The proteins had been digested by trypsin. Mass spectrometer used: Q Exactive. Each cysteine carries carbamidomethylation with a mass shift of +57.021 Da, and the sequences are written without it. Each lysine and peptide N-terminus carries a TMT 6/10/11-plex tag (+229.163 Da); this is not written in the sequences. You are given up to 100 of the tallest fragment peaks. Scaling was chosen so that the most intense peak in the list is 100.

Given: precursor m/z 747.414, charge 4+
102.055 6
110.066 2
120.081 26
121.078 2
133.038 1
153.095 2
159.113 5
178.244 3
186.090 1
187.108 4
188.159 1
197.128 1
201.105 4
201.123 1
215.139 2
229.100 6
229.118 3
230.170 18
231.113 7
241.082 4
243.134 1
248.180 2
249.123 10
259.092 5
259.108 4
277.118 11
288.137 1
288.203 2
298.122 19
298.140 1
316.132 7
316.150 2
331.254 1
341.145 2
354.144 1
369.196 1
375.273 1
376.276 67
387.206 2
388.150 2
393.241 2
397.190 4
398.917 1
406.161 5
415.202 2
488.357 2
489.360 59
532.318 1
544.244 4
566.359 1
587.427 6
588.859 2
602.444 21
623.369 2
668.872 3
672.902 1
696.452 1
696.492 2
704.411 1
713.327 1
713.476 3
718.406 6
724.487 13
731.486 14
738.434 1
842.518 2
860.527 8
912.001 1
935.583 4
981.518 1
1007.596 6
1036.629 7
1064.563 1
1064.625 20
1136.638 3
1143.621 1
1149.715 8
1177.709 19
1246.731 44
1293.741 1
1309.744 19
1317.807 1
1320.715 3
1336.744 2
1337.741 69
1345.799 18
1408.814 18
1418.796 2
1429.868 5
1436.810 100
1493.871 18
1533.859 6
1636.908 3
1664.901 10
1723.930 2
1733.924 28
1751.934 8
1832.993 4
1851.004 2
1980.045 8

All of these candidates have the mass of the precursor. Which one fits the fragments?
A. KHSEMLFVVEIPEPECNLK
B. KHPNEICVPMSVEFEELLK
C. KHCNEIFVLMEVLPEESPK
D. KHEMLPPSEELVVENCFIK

KHPNEICVPMSVEFEELLK, labeled B.

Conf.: very strong, 99%
Fragment assignments:
m/z 102.055: E immonium
m/z 120.081: F immonium
m/z 159.113: internal SV-CO
m/z 187.108: internal SV
m/z 197.128: internal VP
m/z 201.105: internal PM-CO
m/z 201.123: internal VE-CO
m/z 215.139: internal EI-CO
m/z 229.100: internal PM
m/z 229.118: internal VE
m/z 230.170: cleaved tag
m/z 241.082: internal EE-H2O
m/z 243.134: internal EI
m/z 249.123: internal EF-CO
m/z 259.092: internal EE
m/z 259.108: internal EF-H2O
m/z 277.118: internal EF
m/z 298.122: internal PMS-H2O
m/z 298.140: internal SVE-H2O
m/z 316.132: internal PMS
m/z 316.150: internal SVE
m/z 341.145: internal PNE
m/z 376.276: y1
m/z 388.150: internal EFE-H2O
m/z 393.241: b6+++
m/z 406.161: internal EFE
m/z 415.202: internal VPMS
m/z 489.360: y2
m/z 544.244: internal PMSVE
m/z 587.427: b1
m/z 602.444: y3
m/z 696.492: a2
m/z 713.327: internal PNEICV
m/z 713.476: y4-H2O
m/z 724.487: b2
m/z 731.486: y4
m/z 842.518: y5-H2O
m/z 860.527: y5
m/z 935.583: b4
m/z 981.518: b13-H2O++
m/z 1007.596: y6
m/z 1036.629: a5
m/z 1064.625: b5
m/z 1136.638: y7
m/z 1149.715: a6
m/z 1177.709: b6
m/z 1309.744: a7
m/z 1320.715: b7-NH3
m/z 1337.741: b7
m/z 1408.814: a8
m/z 1418.796: b8-H2O
m/z 1436.810: b8
m/z 1533.859: b9
m/z 1636.908: a10
m/z 1664.901: b10
m/z 1723.930: a11
m/z 1733.924: b11-H2O
m/z 1751.934: b11
m/z 1832.993: b12-H2O
m/z 1851.004: b12
m/z 1980.045: b13